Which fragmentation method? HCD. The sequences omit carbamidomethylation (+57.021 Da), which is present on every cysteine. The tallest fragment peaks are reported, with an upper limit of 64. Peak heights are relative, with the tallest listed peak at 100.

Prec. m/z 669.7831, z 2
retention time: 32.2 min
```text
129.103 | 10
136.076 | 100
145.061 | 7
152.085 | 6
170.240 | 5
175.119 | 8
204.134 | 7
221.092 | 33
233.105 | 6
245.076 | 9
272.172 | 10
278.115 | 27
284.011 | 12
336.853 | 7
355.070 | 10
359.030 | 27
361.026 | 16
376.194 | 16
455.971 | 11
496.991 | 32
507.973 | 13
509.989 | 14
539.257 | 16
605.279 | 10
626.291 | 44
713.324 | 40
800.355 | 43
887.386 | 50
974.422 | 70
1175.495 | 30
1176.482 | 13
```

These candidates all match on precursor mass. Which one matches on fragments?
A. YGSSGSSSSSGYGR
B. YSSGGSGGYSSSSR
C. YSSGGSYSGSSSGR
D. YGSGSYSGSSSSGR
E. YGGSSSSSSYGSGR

The answer is YGGSSSSSSYGSGR, option E.

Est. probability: 0.99
Assigned peaks: y1 +R = 175.119 | y4 +GSG = 376.194 | y5 +Y = 539.257 | y6 +S = 626.291 | y7 +S = 713.324 | y8 +S = 800.355 | y9 +S = 887.386 | y10 +S = 974.422 | y13 +GGS = 1175.495 | b2 +YG = 221.092 | b3 +G = 278.115 | internal-GS = 145.061 | Imm-Y = 136.076